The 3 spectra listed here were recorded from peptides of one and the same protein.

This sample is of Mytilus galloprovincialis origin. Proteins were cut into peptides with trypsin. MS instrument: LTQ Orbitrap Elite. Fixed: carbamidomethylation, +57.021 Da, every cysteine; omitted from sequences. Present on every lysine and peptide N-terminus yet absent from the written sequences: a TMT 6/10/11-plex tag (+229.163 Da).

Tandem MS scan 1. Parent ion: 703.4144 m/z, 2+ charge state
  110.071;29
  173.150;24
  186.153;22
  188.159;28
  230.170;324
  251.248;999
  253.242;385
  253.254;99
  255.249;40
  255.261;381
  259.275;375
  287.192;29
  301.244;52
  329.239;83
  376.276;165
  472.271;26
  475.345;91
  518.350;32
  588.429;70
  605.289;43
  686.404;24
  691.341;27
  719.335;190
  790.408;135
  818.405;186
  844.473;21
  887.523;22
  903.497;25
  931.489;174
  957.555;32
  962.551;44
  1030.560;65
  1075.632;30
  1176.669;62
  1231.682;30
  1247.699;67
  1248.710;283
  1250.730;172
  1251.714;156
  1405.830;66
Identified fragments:
230.170,whole tag
719.335,b5
818.405,b6
931.489,b7
376.276,y1
790.408,a6
475.345,y2
588.429,y3
1405.830,prec
1030.560,b8
605.289,b4
287.192,b1
691.341,a5
903.497,a7
Interpretation: GGTCNVIVK - firm, 99%

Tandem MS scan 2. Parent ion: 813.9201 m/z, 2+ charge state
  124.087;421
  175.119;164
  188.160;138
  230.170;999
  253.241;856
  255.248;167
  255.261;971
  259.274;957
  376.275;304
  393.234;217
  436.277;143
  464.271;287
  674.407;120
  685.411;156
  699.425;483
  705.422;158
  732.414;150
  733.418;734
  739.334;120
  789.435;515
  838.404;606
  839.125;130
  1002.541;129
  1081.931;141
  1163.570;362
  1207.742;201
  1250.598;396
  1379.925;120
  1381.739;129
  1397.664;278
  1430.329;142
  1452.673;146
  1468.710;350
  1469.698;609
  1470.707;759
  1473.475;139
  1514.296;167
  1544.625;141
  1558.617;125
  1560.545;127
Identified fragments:
230.170,whole tag
838.404,y7
789.435,b5
1250.598,y11
1163.570,y10
464.271,b2
175.119,y1
436.277,a2
1002.541,b7
674.407,b4
739.334,y6
Interpretation: FSPLDVNTYEGR - firm, 99%

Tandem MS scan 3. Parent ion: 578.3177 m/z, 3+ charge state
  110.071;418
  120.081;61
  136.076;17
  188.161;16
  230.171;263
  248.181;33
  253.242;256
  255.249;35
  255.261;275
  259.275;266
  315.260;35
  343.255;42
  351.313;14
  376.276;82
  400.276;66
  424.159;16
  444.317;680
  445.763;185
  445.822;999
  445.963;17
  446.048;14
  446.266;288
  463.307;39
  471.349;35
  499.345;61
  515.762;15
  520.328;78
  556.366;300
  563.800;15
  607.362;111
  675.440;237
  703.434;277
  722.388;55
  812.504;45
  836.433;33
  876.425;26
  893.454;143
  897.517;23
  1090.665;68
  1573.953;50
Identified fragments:
110.071,imm H
556.366,b4
703.434,b5
230.171,whole tag
675.440,a5
893.454,y7
607.362,y4
376.276,y1
520.328,y3
400.276,b2
499.345,b3
120.081,imm F
722.388,y5
343.255,b1
463.307,y2
471.349,a3
315.260,a1
836.433,y6
876.425,y7-17
897.517,b7
424.159,HGND internal
515.762,y8^2+
563.800,b9^2+
Interpretation: IGVGFHGNDSGSK - firm, 99%

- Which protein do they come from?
  Hydrocephalus-inducing protein (MGAL_10B001157, A0A8B6GDL3).